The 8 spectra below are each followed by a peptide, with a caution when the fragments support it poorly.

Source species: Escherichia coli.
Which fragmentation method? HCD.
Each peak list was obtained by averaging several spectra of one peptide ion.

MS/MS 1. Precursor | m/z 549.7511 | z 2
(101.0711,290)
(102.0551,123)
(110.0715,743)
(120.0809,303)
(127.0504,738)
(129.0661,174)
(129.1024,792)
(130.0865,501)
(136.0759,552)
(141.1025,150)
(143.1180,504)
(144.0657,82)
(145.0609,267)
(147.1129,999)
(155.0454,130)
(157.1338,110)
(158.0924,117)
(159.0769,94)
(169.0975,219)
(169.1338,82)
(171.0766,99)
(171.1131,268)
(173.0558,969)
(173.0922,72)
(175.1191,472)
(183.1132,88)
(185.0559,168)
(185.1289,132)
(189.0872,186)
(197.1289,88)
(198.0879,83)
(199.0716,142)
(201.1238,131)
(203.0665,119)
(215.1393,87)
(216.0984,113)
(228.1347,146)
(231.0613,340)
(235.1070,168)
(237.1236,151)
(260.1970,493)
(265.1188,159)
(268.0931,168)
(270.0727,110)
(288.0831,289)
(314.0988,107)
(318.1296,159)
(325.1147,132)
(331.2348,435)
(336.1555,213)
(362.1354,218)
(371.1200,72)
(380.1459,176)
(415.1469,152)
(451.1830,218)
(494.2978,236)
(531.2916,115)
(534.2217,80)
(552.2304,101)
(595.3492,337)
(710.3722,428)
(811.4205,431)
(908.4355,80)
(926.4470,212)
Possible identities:
1) GN[Deamidated]DTDTYALK [99%]
Residues the ladder does not order: G1-N2
Peak identities:
(101.0711,290) = n/a
(102.0551,123) = n/a
(110.0715,743) = n/a
(120.0809,303) = n/a
(127.0504,738) = n/a
(129.0661,174) = n/a
(129.1024,792) = y1-H2O
(130.0865,501) = y1-NH3
(136.0759,552) = immonium Y
(141.1025,150) = n/a
(143.1180,504) = n/a
(144.0657,82) = n/a
(145.0609,267) = a2
(147.1129,999) = y1
(155.0454,130) = b2-H2O
(157.1338,110) = AL-CO internal
(158.0924,117) = n/a
(159.0769,94) = n/a
(169.0975,219) = n/a
(169.1338,82) = n/a
(171.0766,99) = n/a
(171.1131,268) = n/a
(173.0558,969) = b2
(173.0922,72) = n/a
(175.1191,472) = n/a
(183.1132,88) = n/a
(185.0559,168) = n/a
(185.1289,132) = AL internal
(189.0872,186) = n/a
(197.1289,88) = n/a
(198.0879,83) = n/a
(199.0716,142) = n/a
(201.1238,131) = n/a
(203.0665,119) = N[Deamidated]D-CO internal
(215.1393,87) = n/a
(216.0984,113) = n/a
(228.1347,146) = n/a
(231.0613,340) = N[Deamidated]D internal
(235.1070,168) = YA internal
(237.1236,151) = TY-CO internal
(260.1970,493) = y2
(265.1188,159) = TY internal
(268.0931,168) = n/a
(270.0727,110) = b3-H2O
(288.0831,289) = b3
(314.0988,107) = n/a
(318.1296,159) = TDT internal
(325.1147,132) = n/a
(331.2348,435) = y3
(336.1555,213) = TYA internal
(362.1354,218) = DTY-H2O internal
(371.1200,72) = b4-H2O
(380.1459,176) = DTY internal
(415.1469,152) = n/a
(451.1830,218) = DTYA internal
(494.2978,236) = y4
(531.2916,115) = n/a
(534.2217,80) = n/a
(552.2304,101) = n/a
(595.3492,337) = y5
(710.3722,428) = y6
(811.4205,431) = y7
(908.4355,80) = y8-H2O
(926.4470,212) = y8

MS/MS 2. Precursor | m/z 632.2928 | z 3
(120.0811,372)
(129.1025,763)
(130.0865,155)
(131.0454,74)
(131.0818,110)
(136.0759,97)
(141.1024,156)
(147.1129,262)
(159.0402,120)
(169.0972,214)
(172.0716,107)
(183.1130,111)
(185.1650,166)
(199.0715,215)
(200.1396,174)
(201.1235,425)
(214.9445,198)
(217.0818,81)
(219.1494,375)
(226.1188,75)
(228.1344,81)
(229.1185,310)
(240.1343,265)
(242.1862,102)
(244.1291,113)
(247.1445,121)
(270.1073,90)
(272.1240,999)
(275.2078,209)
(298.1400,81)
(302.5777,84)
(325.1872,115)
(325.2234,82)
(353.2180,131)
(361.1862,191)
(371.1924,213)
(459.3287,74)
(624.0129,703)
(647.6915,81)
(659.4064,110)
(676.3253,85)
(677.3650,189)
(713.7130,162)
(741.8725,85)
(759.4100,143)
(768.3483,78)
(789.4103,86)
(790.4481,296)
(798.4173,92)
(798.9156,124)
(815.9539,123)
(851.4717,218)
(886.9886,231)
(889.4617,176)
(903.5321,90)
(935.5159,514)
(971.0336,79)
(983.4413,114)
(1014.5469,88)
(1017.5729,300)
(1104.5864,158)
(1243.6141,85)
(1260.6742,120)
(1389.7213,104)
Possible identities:
1) GNMSYFIVSQNSEQYK [90%]
Residues the ladder does not order: G1-N2, M3-V8, S9-Q10, N11-Y15
Peak identities:
(120.0811,372) = immonium F
(129.1025,763) = y1-H2O
(130.0865,155) = y1-NH3
(131.0454,74) = n/a
(131.0818,110) = n/a
(136.0759,97) = immonium Y
(141.1024,156) = n/a
(147.1129,262) = y1
(159.0402,120) = n/a
(169.0972,214) = n/a
(172.0716,107) = b2
(183.1130,111) = n/a
(185.1650,166) = n/a
(199.0715,215) = n/a
(200.1396,174) = n/a
(201.1235,425) = n/a
(214.9445,198) = n/a
(217.0818,81) = n/a
(219.1494,375) = n/a
(226.1188,75) = n/a
(228.1344,81) = n/a
(229.1185,310) = n/a
(240.1343,265) = n/a
(242.1862,102) = n/a
(244.1291,113) = n/a
(247.1445,121) = n/a
(270.1073,90) = n/a
(272.1240,999) = n/a
(275.2078,209) = n/a
(298.1400,81) = n/a
(302.5777,84) = n/a
(325.1872,115) = n/a
(325.2234,82) = n/a
(353.2180,131) = n/a
(361.1862,191) = n/a
(371.1924,213) = n/a
(459.3287,74) = n/a
(624.0129,703) = n/a
(647.6915,81) = n/a
(659.4064,110) = n/a
(676.3253,85) = n/a
(677.3650,189) = n/a
(713.7130,162) = n/a
(741.8725,85) = n/a
(759.4100,143) = n/a
(768.3483,78) = y6
(789.4103,86) = n/a
(790.4481,296) = n/a
(798.4173,92) = n/a
(798.9156,124) = n/a
(815.9539,123) = n/a
(851.4717,218) = n/a
(886.9886,231) = n/a
(889.4617,176) = n/a
(903.5321,90) = n/a
(935.5159,514) = n/a
(971.0336,79) = n/a
(983.4413,114) = y8
(1014.5469,88) = n/a
(1017.5729,300) = n/a
(1104.5864,158) = n/a
(1243.6141,85) = n/a
(1260.6742,120) = n/a
(1389.7213,104) = n/a

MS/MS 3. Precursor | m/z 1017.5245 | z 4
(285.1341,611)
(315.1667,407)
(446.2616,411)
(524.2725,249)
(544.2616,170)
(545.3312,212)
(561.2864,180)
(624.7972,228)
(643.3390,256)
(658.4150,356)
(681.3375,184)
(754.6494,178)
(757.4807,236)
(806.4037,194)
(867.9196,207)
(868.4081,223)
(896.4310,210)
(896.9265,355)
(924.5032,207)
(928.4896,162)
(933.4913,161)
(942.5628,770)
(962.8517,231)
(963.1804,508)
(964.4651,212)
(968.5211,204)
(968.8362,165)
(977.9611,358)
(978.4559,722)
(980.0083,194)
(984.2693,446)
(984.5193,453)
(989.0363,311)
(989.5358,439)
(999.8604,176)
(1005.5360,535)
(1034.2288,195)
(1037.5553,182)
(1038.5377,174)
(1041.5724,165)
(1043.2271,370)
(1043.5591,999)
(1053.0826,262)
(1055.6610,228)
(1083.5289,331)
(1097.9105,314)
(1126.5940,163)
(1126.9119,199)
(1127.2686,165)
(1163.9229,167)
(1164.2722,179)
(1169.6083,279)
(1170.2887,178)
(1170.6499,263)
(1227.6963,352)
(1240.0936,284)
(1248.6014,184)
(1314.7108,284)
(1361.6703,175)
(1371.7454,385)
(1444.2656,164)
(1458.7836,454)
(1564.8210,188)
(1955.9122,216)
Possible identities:
1) HFTLKSDVLFNFN[Deamidated]KATLKPEGQAALDQLYSQLSNLD [40%]
2) HFTLKSDVLFN[Deamidated]FNKATLKPEGQAALDQLYSQLSNLD [35%]
3) HFTLKSDVLFNFNKATLKPEGQAALDQLYSQLSN[Deamidated]LD [15%]
These differ only in where the modification sits.
Peak identities (top candidate):
(285.1341,611) = b2
(315.1667,407) = N[Deamidated]KA internal
(446.2616,411) = n/a
(524.2725,249) = n/a
(544.2616,170) = y5-NH3
(545.3312,212) = n/a
(561.2864,180) = y5
(624.7972,228) = n/a
(643.3390,256) = b11-NH3++
(658.4150,356) = n/a
(681.3375,184) = n/a
(754.6494,178) = n/a
(757.4807,236) = n/a
(806.4037,194) = n/a
(867.9196,207) = n/a
(868.4081,223) = n/a
(896.4310,210) = n/a
(896.9265,355) = n/a
(924.5032,207) = b16-NH3++
(928.4896,162) = b8
(933.4913,161) = n/a
(942.5628,770) = n/a
(962.8517,231) = n/a
(963.1804,508) = b26+++
(964.4651,212) = n/a
(968.5211,204) = n/a
(968.8362,165) = n/a
(977.9611,358) = n/a
(978.4559,722) = n/a
(980.0083,194) = n/a
(984.2693,446) = n/a
(984.5193,453) = n/a
(989.0363,311) = n/a
(989.5358,439) = b17++
(999.8604,176) = n/a
(1005.5360,535) = n/a
(1034.2288,195) = n/a
(1037.5553,182) = n/a
(1038.5377,174) = n/a
(1041.5724,165) = b9
(1043.2271,370) = n/a
(1043.5591,999) = b28+++
(1053.0826,262) = n/a
(1055.6610,228) = n/a
(1083.5289,331) = n/a
(1097.9105,314) = b29+++
(1126.5940,163) = n/a
(1126.9119,199) = b30+++
(1127.2686,165) = n/a
(1163.9229,167) = n/a
(1164.2722,179) = n/a
(1169.6083,279) = b31+++
(1170.2887,178) = n/a
(1170.6499,263) = b10-H2O
(1227.6963,352) = n/a
(1240.0936,284) = n/a
(1248.6014,184) = n/a
(1314.7108,284) = n/a
(1361.6703,175) = n/a
(1371.7454,385) = n/a
(1444.2656,164) = b26++
(1458.7836,454) = n/a
(1564.8210,188) = b13
(1955.9122,216) = n/a
Probably co-isolated: ISEETHHALTELSTNAGYPITETLSGSGDLGQVLVDAIK (4+), giving y4 446.2616 | y5 545.3312 | y6 658.4150 | y7 757.4807 | y9 942.5628 | y10 1055.6610 | y12 1227.6963 | b11 1248.6014 | b12 1361.6703 | y14 1371.7454 | y15 1458.7836

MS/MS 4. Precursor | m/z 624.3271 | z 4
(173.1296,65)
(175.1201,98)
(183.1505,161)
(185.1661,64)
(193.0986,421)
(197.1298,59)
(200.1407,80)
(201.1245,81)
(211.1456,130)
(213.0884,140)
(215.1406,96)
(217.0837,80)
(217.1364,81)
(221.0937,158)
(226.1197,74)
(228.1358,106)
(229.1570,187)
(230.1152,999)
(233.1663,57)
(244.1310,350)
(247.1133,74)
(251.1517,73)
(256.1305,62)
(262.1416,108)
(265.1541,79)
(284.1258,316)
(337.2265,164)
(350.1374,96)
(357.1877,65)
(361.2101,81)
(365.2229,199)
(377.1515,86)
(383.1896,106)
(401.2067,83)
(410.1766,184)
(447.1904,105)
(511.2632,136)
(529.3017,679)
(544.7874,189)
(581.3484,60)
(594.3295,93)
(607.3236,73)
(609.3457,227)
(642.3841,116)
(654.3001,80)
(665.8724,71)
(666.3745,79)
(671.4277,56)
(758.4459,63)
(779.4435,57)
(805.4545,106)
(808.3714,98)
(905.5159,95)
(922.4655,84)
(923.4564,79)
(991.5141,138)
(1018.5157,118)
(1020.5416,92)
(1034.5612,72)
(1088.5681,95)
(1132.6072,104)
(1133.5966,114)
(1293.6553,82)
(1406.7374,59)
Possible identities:
1) GYEFINDIKGGVIPGEYIPAVDK [90%]
Residues the ladder does not order: G1-Y2, F4-V12, G15-E16, P19-A20, D22-K23
Peak identities:
(173.1296,65) = n/a
(175.1201,98) = n/a
(183.1505,161) = n/a
(185.1661,64) = n/a
(193.0986,421) = a2
(197.1298,59) = n/a
(200.1407,80) = n/a
(201.1245,81) = n/a
(211.1456,130) = n/a
(213.0884,140) = n/a
(215.1406,96) = n/a
(217.0837,80) = n/a
(217.1364,81) = n/a
(221.0937,158) = b2
(226.1197,74) = n/a
(228.1358,106) = n/a
(229.1570,187) = n/a
(230.1152,999) = n/a
(233.1663,57) = n/a
(244.1310,350) = y2-H2O
(247.1133,74) = n/a
(251.1517,73) = n/a
(256.1305,62) = n/a
(262.1416,108) = y2
(265.1541,79) = y5++
(284.1258,316) = PGE internal
(337.2265,164) = n/a
(350.1374,96) = b3
(357.1877,65) = n/a
(361.2101,81) = y3
(365.2229,199) = n/a
(377.1515,86) = n/a
(383.1896,106) = PAVD internal
(401.2067,83) = n/a
(410.1766,184) = n/a
(447.1904,105) = PGEY internal
(511.2632,136) = n/a
(529.3017,679) = y5
(544.7874,189) = y10++
(581.3484,60) = n/a
(594.3295,93) = n/a
(607.3236,73) = n/a
(609.3457,227) = n/a
(642.3841,116) = y6
(654.3001,80) = n/a
(665.8724,71) = n/a
(666.3745,79) = n/a
(671.4277,56) = n/a
(758.4459,63) = n/a
(779.4435,57) = n/a
(805.4545,106) = y7
(808.3714,98) = n/a
(905.5159,95) = n/a
(922.4655,84) = n/a
(923.4564,79) = n/a
(991.5141,138) = y9
(1018.5157,118) = n/a
(1020.5416,92) = n/a
(1034.5612,72) = n/a
(1088.5681,95) = y10
(1132.6072,104) = n/a
(1133.5966,114) = n/a
(1293.6553,82) = b12
(1406.7374,59) = b13

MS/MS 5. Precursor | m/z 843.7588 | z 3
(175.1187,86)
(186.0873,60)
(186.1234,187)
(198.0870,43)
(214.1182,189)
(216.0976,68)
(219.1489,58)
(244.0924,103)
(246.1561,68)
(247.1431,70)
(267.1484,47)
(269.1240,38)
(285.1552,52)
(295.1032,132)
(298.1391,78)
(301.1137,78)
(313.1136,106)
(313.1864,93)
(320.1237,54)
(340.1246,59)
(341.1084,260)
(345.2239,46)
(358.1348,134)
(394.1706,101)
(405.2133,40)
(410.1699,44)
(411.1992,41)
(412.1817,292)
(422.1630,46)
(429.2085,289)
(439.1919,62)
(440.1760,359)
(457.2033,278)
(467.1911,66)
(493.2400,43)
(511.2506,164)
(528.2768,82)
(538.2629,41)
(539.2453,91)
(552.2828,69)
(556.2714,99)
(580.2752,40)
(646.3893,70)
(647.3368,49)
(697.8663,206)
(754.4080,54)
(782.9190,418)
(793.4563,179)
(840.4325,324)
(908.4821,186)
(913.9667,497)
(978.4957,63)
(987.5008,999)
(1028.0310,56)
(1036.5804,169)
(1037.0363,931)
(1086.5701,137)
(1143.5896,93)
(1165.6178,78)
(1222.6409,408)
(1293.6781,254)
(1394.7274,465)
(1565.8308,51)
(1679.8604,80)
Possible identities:
1) GN[Deamidated]ANVVFFDGITAGEKDFSTLVAR [99%]
Residues the ladder does not order: G1-A3, S19-L21
Peak identities:
(175.1187,86) = y1
(186.0873,60) = AN internal
(186.1234,187) = NV-CO internal
(198.0870,43) = n/a
(214.1182,189) = NV internal
(216.0976,68) = a3
(219.1489,58) = VF-CO internal
(244.0924,103) = b3
(246.1561,68) = y2
(247.1431,70) = VF internal
(267.1484,47) = n/a
(269.1240,38) = n/a
(285.1552,52) = ANV internal
(295.1032,132) = n/a
(298.1391,78) = n/a
(301.1137,78) = N[Deamidated]AN internal
(313.1136,106) = n/a
(313.1864,93) = NVV internal
(320.1237,54) = FDG internal
(340.1246,59) = b4-H2O
(341.1084,260) = b4-NH3
(345.2239,46) = y3
(358.1348,134) = b4
(394.1706,101) = n/a
(405.2133,40) = n/a
(410.1699,44) = FFD internal
(411.1992,41) = n/a
(412.1817,292) = n/a
(422.1630,46) = n/a
(429.2085,289) = a5
(439.1919,62) = b5-H2O
(440.1760,359) = b5-NH3
(457.2033,278) = b5
(467.1911,66) = FFDG internal
(493.2400,43) = n/a
(511.2506,164) = n/a
(528.2768,82) = a6
(538.2629,41) = b6-H2O
(539.2453,91) = b6-NH3
(552.2828,69) = n/a
(556.2714,99) = b6
(580.2752,40) = n/a
(646.3893,70) = y6
(647.3368,49) = y12++
(697.8663,206) = y13++
(754.4080,54) = y14++
(782.9190,418) = y15++
(793.4563,179) = y7
(840.4325,324) = y16++
(908.4821,186) = y8
(913.9667,497) = y17++
(978.4957,63) = y18-H2O++
(987.5008,999) = y18++
(1028.0310,56) = y19-H2O++
(1036.5804,169) = y9
(1037.0363,931) = y19++
(1086.5701,137) = y20++
(1143.5896,93) = y21++
(1165.6178,78) = y10
(1222.6409,408) = y11
(1293.6781,254) = y12
(1394.7274,465) = y13
(1565.8308,51) = n/a
(1679.8604,80) = y16

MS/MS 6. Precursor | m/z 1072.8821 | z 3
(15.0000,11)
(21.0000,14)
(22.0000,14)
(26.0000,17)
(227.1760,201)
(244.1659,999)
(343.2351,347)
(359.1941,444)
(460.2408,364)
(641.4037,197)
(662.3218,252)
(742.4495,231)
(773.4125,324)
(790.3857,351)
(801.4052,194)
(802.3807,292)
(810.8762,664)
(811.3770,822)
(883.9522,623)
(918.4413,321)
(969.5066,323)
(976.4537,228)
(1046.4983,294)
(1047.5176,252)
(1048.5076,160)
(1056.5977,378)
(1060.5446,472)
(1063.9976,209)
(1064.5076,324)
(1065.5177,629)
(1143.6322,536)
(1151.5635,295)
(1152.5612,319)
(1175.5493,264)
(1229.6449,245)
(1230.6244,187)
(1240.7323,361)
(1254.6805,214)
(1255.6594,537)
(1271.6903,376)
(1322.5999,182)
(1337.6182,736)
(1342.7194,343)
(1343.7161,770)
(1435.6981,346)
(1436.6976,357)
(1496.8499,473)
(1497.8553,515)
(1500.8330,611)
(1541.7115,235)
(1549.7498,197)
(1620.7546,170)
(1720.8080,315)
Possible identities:
1) HIGPDAAQQQEM[Oxidation]LN[Deamidated]AVGAQSLNALTGQIVPK [70%]
2) HIGPDAAQQQEM[Oxidation]LNAVGAQSLN[Deamidated]ALTGQIVPK [20%]
These differ only in where the modification sits.
Peak identities (top candidate):
(15.0000,11) = n/a
(21.0000,14) = n/a
(22.0000,14) = n/a
(26.0000,17) = n/a
(227.1760,201) = n/a
(244.1659,999) = y2
(343.2351,347) = y3
(359.1941,444) = n/a
(460.2408,364) = n/a
(641.4037,197) = y6
(662.3218,252) = b7
(742.4495,231) = y7
(773.4125,324) = n/a
(790.3857,351) = b8
(801.4052,194) = n/a
(802.3807,292) = b15-H2O++
(810.8762,664) = n/a
(811.3770,822) = b15++
(883.9522,623) = n/a
(918.4413,321) = b9
(969.5066,323) = n/a
(976.4537,228) = n/a
(1046.4983,294) = b10
(1047.5176,252) = b10 M+1
(1048.5076,160) = b10 M+2
(1056.5977,378) = n/a
(1060.5446,472) = n/a
(1063.9976,209) = n/a
(1064.5076,324) = n/a
(1065.5177,629) = n/a
(1143.6322,536) = n/a
(1151.5635,295) = n/a
(1152.5612,319) = n/a
(1175.5493,264) = b11
(1229.6449,245) = n/a
(1230.6244,187) = n/a
(1240.7323,361) = y12
(1254.6805,214) = n/a
(1255.6594,537) = n/a
(1271.6903,376) = n/a
(1322.5999,182) = b12
(1337.6182,736) = n/a
(1342.7194,343) = n/a
(1343.7161,770) = n/a
(1435.6981,346) = b13
(1436.6976,357) = b13 M+1
(1496.8499,473) = y15
(1497.8553,515) = y15 M+1
(1500.8330,611) = n/a
(1541.7115,235) = n/a
(1549.7498,197) = n/a
(1620.7546,170) = n/a
(1720.8080,315) = b16

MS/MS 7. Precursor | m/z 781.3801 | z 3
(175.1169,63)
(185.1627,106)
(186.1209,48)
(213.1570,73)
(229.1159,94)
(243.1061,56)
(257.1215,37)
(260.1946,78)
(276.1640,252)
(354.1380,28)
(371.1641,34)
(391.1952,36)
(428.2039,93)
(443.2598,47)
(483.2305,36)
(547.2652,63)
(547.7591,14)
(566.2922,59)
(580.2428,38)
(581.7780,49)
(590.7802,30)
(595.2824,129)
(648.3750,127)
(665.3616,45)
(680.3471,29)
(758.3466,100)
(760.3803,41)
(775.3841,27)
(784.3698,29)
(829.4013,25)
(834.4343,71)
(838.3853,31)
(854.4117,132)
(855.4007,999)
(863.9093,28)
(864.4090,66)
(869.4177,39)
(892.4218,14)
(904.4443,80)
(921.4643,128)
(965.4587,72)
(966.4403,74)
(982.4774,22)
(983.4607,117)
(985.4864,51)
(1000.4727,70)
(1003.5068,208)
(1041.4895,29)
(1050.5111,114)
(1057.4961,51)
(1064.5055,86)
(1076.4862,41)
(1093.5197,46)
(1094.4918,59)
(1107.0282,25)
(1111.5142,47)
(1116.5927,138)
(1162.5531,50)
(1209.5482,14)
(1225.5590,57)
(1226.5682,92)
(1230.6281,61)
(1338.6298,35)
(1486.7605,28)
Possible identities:
1) GKGTVSTESGVLN[Deamidated]QQPYGFN[Deamidated]TR [99%]
Residues the ladder does not order: G1-K2, T4-V5, S6-E8, S9-G10, G18-F19
Peak identities:
(175.1169,63) = y1
(185.1627,106) = VL-CO internal
(186.1209,48) = b2
(213.1570,73) = VL internal
(229.1159,94) = LN[Deamidated] internal
(243.1061,56) = n/a
(257.1215,37) = QQ internal
(260.1946,78) = n/a
(276.1640,252) = y2
(354.1380,28) = n/a
(371.1641,34) = y6-NH3++
(391.1952,36) = y3
(428.2039,93) = y7++
(443.2598,47) = b5
(483.2305,36) = y8-H2O++
(547.2652,63) = y9-H2O++
(547.7591,14) = y9-NH3++
(566.2922,59) = n/a
(580.2428,38) = PYGFN[Deamidated] internal
(581.7780,49) = n/a
(590.7802,30) = n/a
(595.2824,129) = y5
(648.3750,127) = n/a
(665.3616,45) = n/a
(680.3471,29) = b14++
(758.3466,100) = y6
(760.3803,41) = b8
(775.3841,27) = p-H2O+++
(784.3698,29) = b16-NH3++
(829.4013,25) = b9-H2O
(834.4343,71) = n/a
(838.3853,31) = y7-NH3
(854.4117,132) = n/a
(855.4007,999) = y7
(863.9093,28) = n/a
(864.4090,66) = n/a
(869.4177,39) = n/a
(892.4218,14) = n/a
(904.4443,80) = b10
(921.4643,128) = n/a
(965.4587,72) = y8-H2O
(966.4403,74) = y8-NH3
(982.4774,22) = n/a
(983.4607,117) = y8
(985.4864,51) = b11-H2O
(1000.4727,70) = n/a
(1003.5068,208) = b11
(1041.4895,29) = y19-H2O++
(1050.5111,114) = y19++
(1057.4961,51) = n/a
(1064.5055,86) = n/a
(1076.4862,41) = n/a
(1093.5197,46) = y9-H2O
(1094.4918,59) = y9-NH3
(1107.0282,25) = n/a
(1111.5142,47) = y9
(1116.5927,138) = b12
(1162.5531,50) = n/a
(1209.5482,14) = y10-NH3
(1225.5590,57) = n/a
(1226.5682,92) = y10
(1230.6281,61) = n/a
(1338.6298,35) = n/a
(1486.7605,28) = n/a

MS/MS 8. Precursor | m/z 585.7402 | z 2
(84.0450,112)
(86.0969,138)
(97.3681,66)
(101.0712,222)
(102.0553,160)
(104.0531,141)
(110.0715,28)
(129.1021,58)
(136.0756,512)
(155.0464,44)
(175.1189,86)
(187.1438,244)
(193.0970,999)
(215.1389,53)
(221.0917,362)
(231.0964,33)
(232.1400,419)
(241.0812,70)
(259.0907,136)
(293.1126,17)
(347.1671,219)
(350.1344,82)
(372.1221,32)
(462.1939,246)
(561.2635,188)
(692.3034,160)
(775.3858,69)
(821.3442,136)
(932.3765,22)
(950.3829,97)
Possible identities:
1) GYEEMVN[Deamidated]N[Deamidated]GR [99%]
Residues the ladder does not order: G1-Y2
Peak identities:
(84.0450,112) = immonium E-H2O
(86.0969,138) = n/a
(97.3681,66) = n/a
(101.0712,222) = n/a
(102.0553,160) = immonium E
(104.0531,141) = immonium M
(110.0715,28) = n/a
(129.1021,58) = n/a
(136.0756,512) = immonium Y
(155.0464,44) = n/a
(175.1189,86) = y1
(187.1438,244) = n/a
(193.0970,999) = a2
(215.1389,53) = n/a
(221.0917,362) = b2
(231.0964,33) = EE-CO internal
(232.1400,419) = y2
(241.0812,70) = EE-H2O internal
(259.0907,136) = EE internal
(293.1126,17) = YE internal
(347.1671,219) = y3
(350.1344,82) = b3
(372.1221,32) = n/a
(462.1939,246) = y4
(561.2635,188) = y5
(692.3034,160) = y6
(775.3858,69) = n/a
(821.3442,136) = y7
(932.3765,22) = y8-H2O
(950.3829,97) = y8